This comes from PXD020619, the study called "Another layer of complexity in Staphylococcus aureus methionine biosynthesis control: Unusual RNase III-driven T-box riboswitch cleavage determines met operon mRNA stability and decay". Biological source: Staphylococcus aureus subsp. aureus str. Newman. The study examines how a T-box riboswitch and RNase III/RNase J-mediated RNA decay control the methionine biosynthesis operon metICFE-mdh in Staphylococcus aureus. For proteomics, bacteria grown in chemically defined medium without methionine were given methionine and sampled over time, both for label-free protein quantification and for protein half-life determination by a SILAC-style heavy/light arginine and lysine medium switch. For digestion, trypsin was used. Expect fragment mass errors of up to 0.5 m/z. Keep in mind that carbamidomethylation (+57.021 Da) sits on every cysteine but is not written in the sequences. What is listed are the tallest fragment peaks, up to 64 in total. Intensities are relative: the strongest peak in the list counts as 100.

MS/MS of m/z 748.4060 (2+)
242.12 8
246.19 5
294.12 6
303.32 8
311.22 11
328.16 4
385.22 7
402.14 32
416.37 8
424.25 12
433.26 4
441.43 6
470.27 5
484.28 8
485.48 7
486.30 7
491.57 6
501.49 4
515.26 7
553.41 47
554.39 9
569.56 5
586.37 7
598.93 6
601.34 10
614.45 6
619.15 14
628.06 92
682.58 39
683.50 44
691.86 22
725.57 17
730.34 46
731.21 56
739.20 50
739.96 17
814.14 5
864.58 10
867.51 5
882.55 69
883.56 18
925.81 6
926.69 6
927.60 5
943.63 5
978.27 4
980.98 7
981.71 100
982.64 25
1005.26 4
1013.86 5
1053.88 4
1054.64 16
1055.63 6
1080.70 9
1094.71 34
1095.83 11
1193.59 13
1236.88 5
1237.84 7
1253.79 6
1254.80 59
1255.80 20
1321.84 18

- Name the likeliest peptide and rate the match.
  IQCIVEAEHLKR, 0.99

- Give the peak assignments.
  981.71 y8, 628.06 y10++, 882.55 y7, 1254.80 y10, 739.20 precursor-H2O++, 553.41 y4, 682.58 y5, 1094.71 y9, 402.14 b3, 982.64 y8 isotope, 691.86 y11++, 1255.80 y10 isotope, 1321.84 b11, 883.56 y7 isotope, 725.57 b6-H2O, 619.15 y10-H2O++, 1193.59 b10, 1095.83 y9 isotope, 864.58 y7-H2O, 554.39 y4 isotope, 1080.70 b9, 416.37 y3, 303.32 y2, 242.12 b2, 1237.84 y10-NH3, 586.37 a5, 515.26 b4, 385.22 b3-NH3, 491.57 y8++, 614.45 b5, 943.63 b8

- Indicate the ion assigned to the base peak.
  Identity of m/z 981.71: y8 - the last 8 residues (VEAEHLKR), charge 1+.

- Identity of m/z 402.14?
  The peak at m/z 402.14 is assigned to b3, which represents the first 3 residues (IQC), charge 1+.

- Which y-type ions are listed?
  y2, y3, y4, y5, y7, y8, y9, y10 and y11.

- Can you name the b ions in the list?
  b2, b3, b4, b5, b8, b9, b10 and b11.